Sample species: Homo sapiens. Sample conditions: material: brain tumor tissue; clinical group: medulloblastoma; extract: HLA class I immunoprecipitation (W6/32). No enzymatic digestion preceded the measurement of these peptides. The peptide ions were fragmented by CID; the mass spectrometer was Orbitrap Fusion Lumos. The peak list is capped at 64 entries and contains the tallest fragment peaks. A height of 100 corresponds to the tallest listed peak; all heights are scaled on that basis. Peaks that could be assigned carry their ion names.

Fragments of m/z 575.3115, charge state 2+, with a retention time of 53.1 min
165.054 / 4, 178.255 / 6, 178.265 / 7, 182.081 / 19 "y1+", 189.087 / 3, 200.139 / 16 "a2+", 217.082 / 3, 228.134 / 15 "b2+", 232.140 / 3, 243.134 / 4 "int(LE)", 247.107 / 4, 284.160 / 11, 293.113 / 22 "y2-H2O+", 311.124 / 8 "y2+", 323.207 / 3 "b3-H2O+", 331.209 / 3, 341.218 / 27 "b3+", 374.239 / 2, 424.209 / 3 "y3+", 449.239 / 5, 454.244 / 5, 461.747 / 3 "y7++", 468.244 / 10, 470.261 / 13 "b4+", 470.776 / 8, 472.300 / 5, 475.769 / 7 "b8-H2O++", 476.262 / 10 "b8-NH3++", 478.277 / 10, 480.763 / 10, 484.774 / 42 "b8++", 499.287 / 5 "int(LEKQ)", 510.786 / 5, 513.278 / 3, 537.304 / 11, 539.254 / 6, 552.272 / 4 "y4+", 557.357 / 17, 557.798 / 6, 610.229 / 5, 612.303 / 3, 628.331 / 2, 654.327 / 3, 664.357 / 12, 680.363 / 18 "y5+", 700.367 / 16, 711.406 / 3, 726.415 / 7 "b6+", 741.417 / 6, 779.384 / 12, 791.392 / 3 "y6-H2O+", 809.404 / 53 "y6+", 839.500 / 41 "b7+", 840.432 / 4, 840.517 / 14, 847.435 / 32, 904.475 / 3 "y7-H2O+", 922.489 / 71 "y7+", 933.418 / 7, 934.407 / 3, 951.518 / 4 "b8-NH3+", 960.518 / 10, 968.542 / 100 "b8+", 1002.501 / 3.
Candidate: NLLEKQLEY - 99%
Monoisotopic mass: 1148.6077 Da | Cleavages seen: 7 of 8 | Protein's organism: Homo sapiens | Observed mass: 1148.608 Da | Order not shown by the fragments: N1-L2